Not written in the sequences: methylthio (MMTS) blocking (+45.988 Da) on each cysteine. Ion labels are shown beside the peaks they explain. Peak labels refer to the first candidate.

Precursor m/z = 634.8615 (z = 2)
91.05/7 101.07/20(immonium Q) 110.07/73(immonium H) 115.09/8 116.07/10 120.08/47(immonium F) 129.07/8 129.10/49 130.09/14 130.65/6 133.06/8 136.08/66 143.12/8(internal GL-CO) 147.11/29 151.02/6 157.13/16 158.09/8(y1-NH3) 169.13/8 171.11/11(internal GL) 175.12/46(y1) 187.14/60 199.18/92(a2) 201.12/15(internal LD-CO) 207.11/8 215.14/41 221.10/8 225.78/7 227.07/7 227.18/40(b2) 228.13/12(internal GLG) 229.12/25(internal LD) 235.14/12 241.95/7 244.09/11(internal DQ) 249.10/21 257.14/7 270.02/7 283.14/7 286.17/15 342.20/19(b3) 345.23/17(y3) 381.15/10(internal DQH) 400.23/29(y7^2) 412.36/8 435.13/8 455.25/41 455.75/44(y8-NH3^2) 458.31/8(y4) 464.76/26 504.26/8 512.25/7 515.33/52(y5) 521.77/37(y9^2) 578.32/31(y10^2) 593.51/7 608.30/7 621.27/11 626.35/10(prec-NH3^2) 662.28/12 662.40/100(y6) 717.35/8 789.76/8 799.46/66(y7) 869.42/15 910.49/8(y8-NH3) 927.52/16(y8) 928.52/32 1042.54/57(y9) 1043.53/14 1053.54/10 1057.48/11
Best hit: LLDQHFGLGLR
Estimated probability: 99%
Elemental formula: C58H93N17O15
Calculated mass: 1267.7037 Da
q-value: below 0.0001
Observed mass: 1267.708 Da

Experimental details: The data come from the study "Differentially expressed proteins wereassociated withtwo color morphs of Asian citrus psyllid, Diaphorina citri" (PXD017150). Sample organism: Diaphorina citri. Proteolysis was carried out with trypsin. Recorded on Q Exactive.